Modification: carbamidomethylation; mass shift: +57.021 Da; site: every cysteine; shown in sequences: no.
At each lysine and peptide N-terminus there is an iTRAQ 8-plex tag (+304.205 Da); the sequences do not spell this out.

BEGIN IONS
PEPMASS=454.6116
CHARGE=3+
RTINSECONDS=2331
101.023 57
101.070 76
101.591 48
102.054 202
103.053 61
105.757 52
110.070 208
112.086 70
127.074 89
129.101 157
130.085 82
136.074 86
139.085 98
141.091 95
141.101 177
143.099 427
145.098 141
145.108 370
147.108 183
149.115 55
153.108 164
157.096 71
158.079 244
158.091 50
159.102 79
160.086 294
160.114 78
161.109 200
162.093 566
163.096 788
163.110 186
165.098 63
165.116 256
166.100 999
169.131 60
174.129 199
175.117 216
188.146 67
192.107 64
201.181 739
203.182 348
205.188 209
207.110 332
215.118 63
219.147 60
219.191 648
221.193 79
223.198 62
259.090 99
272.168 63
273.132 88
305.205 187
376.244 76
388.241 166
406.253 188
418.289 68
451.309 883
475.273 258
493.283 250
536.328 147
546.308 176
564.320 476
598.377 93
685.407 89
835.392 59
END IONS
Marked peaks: y(1)+ +K 451.309; y(2)+ +F 598.377; y(3)+ +S 685.407; b(1)+ +T 406.253; b(2)+ +S 493.283; b(3)+ +A 564.320; b(2)-H2O+ 475.273; b(3)-H2O+ 546.308; a(3)+ 536.328
First choice: TSAISFK - 90%
Theoretical neutral mass: 1360.8176 Da; Mass error: -3.4 ppm; Backbone bonds with an ion: 6 of 6; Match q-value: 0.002; From protein: Fatty acid-binding protein, muscle (fabp, Q8INK3); Location: 59-65; Organism: Drosophila melanogaster

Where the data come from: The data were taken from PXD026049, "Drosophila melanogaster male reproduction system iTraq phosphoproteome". Sample organism: Drosophila melanogaster. Peptides were generated by digestion with trypsin. MS instrument: Q Exactive HF | fragmentation: HCD.